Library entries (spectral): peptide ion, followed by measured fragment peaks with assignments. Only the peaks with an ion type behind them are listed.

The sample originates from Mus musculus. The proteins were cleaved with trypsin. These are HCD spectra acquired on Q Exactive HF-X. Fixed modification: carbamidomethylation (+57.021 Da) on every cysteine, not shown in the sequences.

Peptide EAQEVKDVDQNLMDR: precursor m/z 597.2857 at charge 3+
101.07,70 <Imm-Q>
102.06,18 <a1>
104.05,21 <Imm-M>
173.09,35 <a2>
175.12,47 <y1>
183.08,37 <b2-18>
200.10,16 <int(AQ)>
201.09,11 <b2>
244.09,9 <int(DQ)>
258.11,22 <int(QE)>
290.15,29 <y2>
311.14,60 <b3-18>
329.15,9 <b3>
343.20,8 <int(VKD)>
379.68,10 <y6-18^2>
421.19,100 <y3>
440.18,39 <b4-18>
534.27,63 <y4>
539.24,11 <b5-18>
608.78,17 <y10-17^2>
617.30,31 <y10^2>
648.31,65 <y5>
658.32,10 <y11-17^2>
666.83,16 <y11^2>
722.35,18 <y12-18^2>
731.35,13 <y12^2>
759.34,26 <y6-17>
776.37,25 <y6>
782.37,28 <b7-18>
786.38,15 <y13-18^2>
786.87,24 <y13-17^2>
795.39,9 <y13^2>
800.38,8 <b7>
873.39,6 <y7-18>
874.37,9 <y7-17>
881.44,13 <b8-18>
891.40,25 <y7>
990.47,14 <y8>
996.47,18 <b9-18>
1014.48,7 <b9>
1088.47,7 <y9-17>
1105.50,20 <y9>
How sure: 0.99

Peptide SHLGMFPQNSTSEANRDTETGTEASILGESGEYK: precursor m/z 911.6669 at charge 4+
102.06,7 <Imm-E>
129.10,3 <y1-18>
130.09,3 <y1-17>
147.11,5 <y1>
159.08,3 <int(TG)>
173.13,3 <int(SI-28)>
201.12,3 <int(SI)>
225.10,13 <b2>
231.10,3 <int(TE)>
274.10,2 <int(GES)>
310.18,14 <y2>
338.18,8 <b3>
439.22,3 <y3>
496.24,8 <y4>
526.24,5 <b5>
550.25,3 <b10^2>
583.27,18 <y5>
591.77,3 <b11-18^2>
673.31,16 <b6>
712.32,12 <y6>
735.33,3 <b20^3>
751.33,3 <y7-18>
769.34,100 <y7>
788.02,3 <b22^3>
864.41,3 <y8-18>
882.42,62 <y8>
883.72,3 <b25^3>
898.43,4 <b8>
936.91,3 <b17^2>
987.44,6 <b18^2>
995.51,10 <y9>
1043.46,4 <b19-17^2>
1051.96,20 <b19^2>
1064.52,4 <y10-18>
1082.54,15 <y10>
1093.49,4 <b20-18^2>
1093.97,3 <b20-17^2>
1102.49,10 <b20^2>
1131.00,8 <b21^2>
1153.57,8 <y11>
1172.52,8 <b22-18^2>
1181.53,8 <b22^2>
1222.55,4 <y23^2>
1237.54,4 <b23-17^2>
1246.05,9 <b23^2>
1281.57,6 <b24^2>
1316.07,29 <b25-18^2>
1325.08,12 <b25^2>
1372.61,4 <b26-18^2>
1381.62,3 <b26^2>
1382.12,7 <b26^2 isotope>
How sure: 0.99